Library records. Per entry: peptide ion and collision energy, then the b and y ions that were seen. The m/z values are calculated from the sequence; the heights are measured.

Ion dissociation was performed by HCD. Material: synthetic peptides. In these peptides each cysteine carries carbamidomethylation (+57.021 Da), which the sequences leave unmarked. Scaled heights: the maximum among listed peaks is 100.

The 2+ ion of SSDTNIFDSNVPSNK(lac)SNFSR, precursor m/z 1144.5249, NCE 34
1670.777, 10 "y14"
1523.708, 45 "y13"
1408.682, 21 "y12"
1108.538, 100 "y9"
618.273, 13 "b6"
610.294, 9 "y5"
523.262, 7 "y4"
262.151, 8 "y2"
175.119, 39 "y1"

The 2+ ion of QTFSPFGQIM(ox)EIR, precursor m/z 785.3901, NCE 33
1340.667, 10 "y11"
1193.598, 12 "y10"
1106.566, 62 "y9"
1009.514, 22 "y8"
862.445, 37 "y7"
805.424, 9 "y6"
677.365, 19 "y5"
597.303, 11 "y10++"
564.281, 18 "y4"
553.787, 20 "y9++"
505.260, 8 "y8++"
464.214, 12 "b4"
417.246, 18 "y3"
377.182, 19 "b3"
288.203, 53 "y2"
230.114, 80 "b2"
175.119, 100 "y1"

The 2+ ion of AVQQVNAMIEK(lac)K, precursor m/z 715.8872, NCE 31
1260.662, 7 "y10"
1132.603, 42 "y9"
1004.544, 75 "y8"
905.476, 90 "y7"
842.419, 20 "b8"
791.433, 38 "y6"
720.396, 63 "y5"
711.378, 4 "b7"
630.834, 3 "y10++"
589.356, 61 "y4"
526.298, 10 "b5"
502.776, 6 "y8++"
476.271, 89 "y3"
427.230, 36 "b4"
396.220, 1 "y6++"
347.229, 100 "y2"
299.171, 58 "b3"
171.113, 74 "b2"
147.113, 61 "y1"

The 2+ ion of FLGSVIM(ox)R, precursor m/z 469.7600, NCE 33
791.444, 15 "y7"
678.360, 100 "y6"
621.339, 9 "y5"
534.307, 8 "y4"
435.238, 18 "y3"
405.213, 9 "b4"
322.154, 5 "y2"
318.181, 3 "b3"
261.160, 25 "b2"
175.119, 29 "y1"

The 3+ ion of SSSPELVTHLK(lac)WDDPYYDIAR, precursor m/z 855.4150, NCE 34
1864.886, 3 "y14"
1763.839, 4 "y13"
1626.780, 8 "y12"
1513.696, 12 "y11"
1313.580, 23 "y10"
1152.071, 3 "y18++"
1127.500, 12 "y9"
1051.542, 3 "b10"
1039.023, 6 "y16++"
1012.473, 16 "y8"
932.947, 6 "y14++"
897.446, 100 "y7"
882.926, 4 "b15++"
882.423, 5 "y13++"
801.399, 4 "b8"
800.394, 15 "y6"
637.330, 20 "y5"
474.267, 10 "y4"
449.227, 7 "y7++"
359.240, 22 "y3"
246.156, 4 "y2"
175.119, 22 "y1"
175.071, 4 "b2"

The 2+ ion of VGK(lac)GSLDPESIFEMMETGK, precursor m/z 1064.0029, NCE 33
1770.792, 9 "y16"
1713.771, 3 "y15"
1626.739, 8 "y14"
1513.655, 18 "y13"
1398.628, 100 "y12"
1301.575, 5 "y11"
1172.533, 20 "y10"
1085.501, 12 "y9"
972.417, 36 "y8"
955.473, 3 "b9"
825.348, 26 "y7"
729.378, 14 "b7"
699.818, 4 "y12++"
696.305, 34 "y6"
614.351, 8 "b6"
565.265, 31 "y5"
501.267, 6 "b5"
434.225, 15 "y4"
414.235, 14 "b4"
357.213, 60 "b3"
305.182, 35 "y3"
204.134, 13 "y2"
157.097, 7 "b2"
147.113, 12 "y1"